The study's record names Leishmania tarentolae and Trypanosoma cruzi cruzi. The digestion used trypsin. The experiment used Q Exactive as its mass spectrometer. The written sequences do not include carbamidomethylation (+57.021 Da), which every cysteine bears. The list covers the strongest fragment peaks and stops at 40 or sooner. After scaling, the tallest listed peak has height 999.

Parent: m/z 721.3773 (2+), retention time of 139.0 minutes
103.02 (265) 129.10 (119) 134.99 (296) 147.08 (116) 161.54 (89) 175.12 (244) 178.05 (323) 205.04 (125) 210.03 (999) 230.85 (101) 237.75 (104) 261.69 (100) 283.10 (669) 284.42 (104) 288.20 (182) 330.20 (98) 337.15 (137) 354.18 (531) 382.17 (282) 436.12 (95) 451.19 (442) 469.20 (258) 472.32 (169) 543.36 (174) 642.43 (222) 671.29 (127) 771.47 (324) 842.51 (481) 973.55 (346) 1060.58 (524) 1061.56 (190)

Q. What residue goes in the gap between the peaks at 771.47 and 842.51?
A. For a gap of 71.04, the match is alanine (A), with residue mass 71.04.

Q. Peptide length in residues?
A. Residue count: 14.

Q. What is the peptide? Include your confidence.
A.
#1 [Gln->pyro-Glu]-QGNVSMAEVAAILR (99%)

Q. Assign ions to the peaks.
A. 175.12 y_1+ | 283.10 b_3+ | 288.20 y_2+ | 354.18 a_4+ | 382.17 b_4+ | 451.19 b_5-H2O+ | 469.20 b_5+ | 472.32 y_4+ | 543.36 y_5+ | 642.43 y_6+ | 671.29 b_7+ | 771.47 y_7+ | 842.51 y_8+ | 973.55 y_9+ | 1060.58 y_10+

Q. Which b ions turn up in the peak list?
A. b3, b4, b5 and b7.

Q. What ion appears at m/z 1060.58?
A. The peak at m/z 1060.58 belongs to y_10+, i.e. the last 10 residues (SMAEVAAILR), charge 1+.

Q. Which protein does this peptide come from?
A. Uncharacterized protein (LtaPh_2209500, A0A640KGX4, Leishmania tarentolae), residues 907 to 920.

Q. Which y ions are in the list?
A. y1, y2, y4, y5, y6, y7, y8, y9 and y10.